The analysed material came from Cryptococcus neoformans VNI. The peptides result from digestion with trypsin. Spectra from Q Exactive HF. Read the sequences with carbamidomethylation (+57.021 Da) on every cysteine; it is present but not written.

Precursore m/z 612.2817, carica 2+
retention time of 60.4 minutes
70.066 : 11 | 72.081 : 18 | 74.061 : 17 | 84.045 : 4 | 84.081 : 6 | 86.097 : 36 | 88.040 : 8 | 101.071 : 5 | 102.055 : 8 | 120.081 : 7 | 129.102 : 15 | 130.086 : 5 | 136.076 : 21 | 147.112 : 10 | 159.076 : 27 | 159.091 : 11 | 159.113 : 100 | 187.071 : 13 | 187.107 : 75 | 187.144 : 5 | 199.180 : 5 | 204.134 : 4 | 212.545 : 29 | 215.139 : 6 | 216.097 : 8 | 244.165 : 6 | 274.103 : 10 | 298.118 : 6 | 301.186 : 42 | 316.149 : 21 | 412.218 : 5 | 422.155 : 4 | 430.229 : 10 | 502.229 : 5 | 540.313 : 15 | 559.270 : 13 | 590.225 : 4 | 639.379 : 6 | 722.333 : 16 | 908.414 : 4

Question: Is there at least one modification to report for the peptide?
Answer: No, none.

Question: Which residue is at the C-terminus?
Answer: It is lysine (K).

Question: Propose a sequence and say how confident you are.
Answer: SVEWYEEPGK
Probability: 99%

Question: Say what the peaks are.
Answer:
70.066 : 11 [Imm-P] | 72.081 : 18 [Imm-V] | 74.061 : 17 [?] | 84.045 : 4 [Imm-E-H2O] | 84.081 : 6 [Imm-K-NH3] | 86.097 : 36 [?] | 88.040 : 8 [?] | 101.071 : 5 [?] | 102.055 : 8 [Imm-E] | 120.081 : 7 [?] | 129.102 : 15 [y1-H2O] | 130.086 : 5 [y1-NH3] | 136.076 : 21 [Imm-Y] | 147.112 : 10 [y1] | 159.076 : 27 [?] | 159.091 : 11 [Imm-W] | 159.113 : 100 [a2] | 187.071 : 13 [?] | 187.107 : 75 [b2] | 187.144 : 5 [?] | 199.180 : 5 [?] | 204.134 : 4 [y2] | 212.545 : 29 [?] | 215.139 : 6 [?] | 216.097 : 8 [?] | 244.165 : 6 [?] | 274.103 : 10 [?] | 298.118 : 6 [?] | 301.186 : 42 [y3] | 316.149 : 21 [b3] | 412.218 : 5 [y4-H2O] | 422.155 : 4 [internal YEE] | 430.229 : 10 [y4] | 502.229 : 5 [b4] | 540.313 : 15 [?] | 559.270 : 13 [y5] | 590.225 : 4 [?] | 639.379 : 6 [?] | 722.333 : 16 [y6] | 908.414 : 4 [y7]

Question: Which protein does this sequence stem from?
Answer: NAD binding dehydrogenase (CNAG_07965, T2BPA6), residues 327 to 336.